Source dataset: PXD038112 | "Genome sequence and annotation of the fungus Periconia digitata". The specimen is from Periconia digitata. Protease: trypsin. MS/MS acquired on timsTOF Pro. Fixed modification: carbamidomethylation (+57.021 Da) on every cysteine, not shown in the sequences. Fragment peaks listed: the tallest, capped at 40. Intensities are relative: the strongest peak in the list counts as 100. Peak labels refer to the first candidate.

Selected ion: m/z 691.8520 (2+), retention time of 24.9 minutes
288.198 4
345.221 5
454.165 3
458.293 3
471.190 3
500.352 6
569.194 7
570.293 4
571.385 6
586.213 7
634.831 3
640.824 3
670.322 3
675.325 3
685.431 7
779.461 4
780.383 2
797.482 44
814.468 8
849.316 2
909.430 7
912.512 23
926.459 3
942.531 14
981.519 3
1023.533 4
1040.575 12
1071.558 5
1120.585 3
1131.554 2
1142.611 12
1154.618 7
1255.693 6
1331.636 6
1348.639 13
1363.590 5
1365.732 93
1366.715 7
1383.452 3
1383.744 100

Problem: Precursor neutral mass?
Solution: It comes to 1381.689 Da, via (m/z − 1.00728) × 2.

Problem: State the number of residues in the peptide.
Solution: Length: 12 residues.

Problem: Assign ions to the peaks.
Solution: [(288.198, "y2"), (500.352, "y4"), (571.385, "y5"), (797.482, "y7"), (912.512, "y8"), (1040.575, "y9"), (1154.618, "y10"), (634.831, "y11^2"), (471.190, "b4"), (586.213, "b5"), (779.461, "y7-H2O"), (1023.533, "y9-NH3"), (454.165, "b4-NH3"), (569.194, "b5-NH3")]

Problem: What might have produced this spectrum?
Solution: {"NNNQDPEALVLR": 0.99}

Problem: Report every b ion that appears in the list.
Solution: b4 and b5.